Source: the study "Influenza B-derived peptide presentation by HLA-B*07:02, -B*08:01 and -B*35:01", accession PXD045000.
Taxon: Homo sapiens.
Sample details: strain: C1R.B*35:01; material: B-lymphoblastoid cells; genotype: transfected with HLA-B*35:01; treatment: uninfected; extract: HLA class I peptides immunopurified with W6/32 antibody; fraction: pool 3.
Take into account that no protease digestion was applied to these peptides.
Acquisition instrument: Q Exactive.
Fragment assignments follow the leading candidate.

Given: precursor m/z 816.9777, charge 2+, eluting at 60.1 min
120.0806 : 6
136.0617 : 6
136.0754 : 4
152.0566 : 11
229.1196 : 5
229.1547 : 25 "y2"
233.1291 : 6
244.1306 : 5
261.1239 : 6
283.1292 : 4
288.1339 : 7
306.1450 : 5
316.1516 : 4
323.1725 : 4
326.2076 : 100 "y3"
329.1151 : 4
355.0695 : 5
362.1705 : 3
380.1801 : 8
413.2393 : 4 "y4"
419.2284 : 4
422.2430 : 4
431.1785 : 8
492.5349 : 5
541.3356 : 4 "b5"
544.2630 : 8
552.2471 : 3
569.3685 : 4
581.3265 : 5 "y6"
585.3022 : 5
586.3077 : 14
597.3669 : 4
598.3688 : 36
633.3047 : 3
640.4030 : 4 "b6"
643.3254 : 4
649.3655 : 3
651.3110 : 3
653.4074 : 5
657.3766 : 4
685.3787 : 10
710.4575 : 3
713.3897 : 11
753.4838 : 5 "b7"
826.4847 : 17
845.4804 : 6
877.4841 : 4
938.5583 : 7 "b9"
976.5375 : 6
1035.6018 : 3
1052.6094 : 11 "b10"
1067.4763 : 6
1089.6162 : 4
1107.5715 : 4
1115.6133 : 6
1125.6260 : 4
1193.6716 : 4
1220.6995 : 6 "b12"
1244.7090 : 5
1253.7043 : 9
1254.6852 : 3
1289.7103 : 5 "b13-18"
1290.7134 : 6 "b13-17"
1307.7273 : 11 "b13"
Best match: ALKDIVINANPASPPL
Match confidence: firm
PTMs: none; Theoretical neutral mass: 1631.9247 Da; Precursor error: +9.9 ppm; Intensity explained: 38%; Bond coverage: 8 of 15; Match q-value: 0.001; Source protein: Aminoacyl tRNA synthase complex-interacting multifunctional protein 2 (AIMP2, Q13155); Position in protein: 118-133; Species: Homo sapiens; Precursor neutral mass: 1631.941 Da; Stretches of unproven order: A1-I5, N8-A9, P11-A12, P15-L16